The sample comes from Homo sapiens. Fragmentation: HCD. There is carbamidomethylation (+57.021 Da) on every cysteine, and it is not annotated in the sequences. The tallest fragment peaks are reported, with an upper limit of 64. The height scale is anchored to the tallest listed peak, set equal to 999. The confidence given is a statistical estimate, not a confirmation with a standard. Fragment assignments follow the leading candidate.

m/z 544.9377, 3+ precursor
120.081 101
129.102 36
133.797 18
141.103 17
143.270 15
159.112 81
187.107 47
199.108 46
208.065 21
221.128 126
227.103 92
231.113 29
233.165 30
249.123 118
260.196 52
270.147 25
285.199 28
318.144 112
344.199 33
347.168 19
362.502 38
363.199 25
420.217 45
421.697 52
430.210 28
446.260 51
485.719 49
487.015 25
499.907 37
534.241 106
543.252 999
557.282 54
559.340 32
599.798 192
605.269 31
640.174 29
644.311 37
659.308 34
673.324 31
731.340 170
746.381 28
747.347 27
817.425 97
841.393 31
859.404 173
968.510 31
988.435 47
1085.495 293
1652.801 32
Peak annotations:
immonium F 120.08
a2 159.11
b2 187.11
PE-CO internal 199.11
TF-CO internal 221.13
PE internal 227.10
TF-H2O internal 231.11
TF internal 249.12
b3-H2O 270.15
y3 363.20
y4 420.22
y8-NH3^2+ 421.70
y8^2+ 430.21
y9-H2O^2+ 485.72
y10-H2O^2+ 534.24
y10^2+ 543.25
y5 557.28
y11^2+ 599.80
y6 644.31
y12^2+ 673.32
y7 731.34
y8-H2O 841.39
y8 859.40
y9 988.44
y10 1085.50
Sequence: VSTFLPEQSSHGTSR
How sure: secure
PTMs: none | Error: +0.6 ppm | Explained intensity: 77% | Bonds covered: 11 of 14 | Taxon: Homo sapiens | Stretches of unproven order: V1-S2, T13-R15